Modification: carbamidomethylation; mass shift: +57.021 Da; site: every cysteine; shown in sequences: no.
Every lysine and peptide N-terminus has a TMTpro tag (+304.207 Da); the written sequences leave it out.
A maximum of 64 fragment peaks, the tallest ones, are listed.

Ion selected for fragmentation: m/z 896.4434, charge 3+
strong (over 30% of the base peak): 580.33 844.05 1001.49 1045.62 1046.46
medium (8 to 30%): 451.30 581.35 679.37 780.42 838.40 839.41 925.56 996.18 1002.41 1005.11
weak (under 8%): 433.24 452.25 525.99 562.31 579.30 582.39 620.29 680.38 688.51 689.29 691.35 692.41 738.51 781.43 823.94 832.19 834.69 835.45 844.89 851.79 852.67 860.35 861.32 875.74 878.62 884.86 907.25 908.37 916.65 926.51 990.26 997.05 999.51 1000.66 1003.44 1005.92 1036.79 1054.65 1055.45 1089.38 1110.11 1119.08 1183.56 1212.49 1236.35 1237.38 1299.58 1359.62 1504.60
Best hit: TDVAFYPNYEDCQTVEK (firm)
Modified residues: only the fixed ones | Molecular formula: C107[13C]14H181N23[15N]4O39S | Matched intensity: 74% | Backbone bonds with an ion: 11 of 16 | Source protein: Trafficking protein particle complex subunit 9 (TRAPPC9, Q96Q05)
Ions assigned: 1045.62 b15-H2O++, 580.33 y2, 1001.49 b6, 844.05 y11++, 1005.11 b14++, 838.40 b5, 1002.41 b6 M+1, 581.35 y2 M+1, 996.18 b14-H2O++, 925.56 y12++, 451.30 y1, 679.37 y3, 839.41 b5 M+1, 780.42 y4, 1054.65 b15++, 562.31 y2-H2O, 691.35 b4, 688.51 b9++, 1119.08 b16++, 620.29 b3, 781.43 y4 M+1, 680.38 y3 M+1, 738.51 y9++, 1183.56 y7, 452.25 y1 M+1, 433.24 y1-H2O, 1212.49 b8, 1504.60 b10, 692.41 b4 M+1

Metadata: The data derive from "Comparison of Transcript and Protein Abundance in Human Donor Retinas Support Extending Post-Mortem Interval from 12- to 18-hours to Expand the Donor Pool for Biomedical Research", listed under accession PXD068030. Species sampled: Homo sapiens. Digestion protease: trypsin. Acquired on Orbitrap Eclipse with CID. Low-resolution MS/MS; allow 0.5 m/z on fragment masses.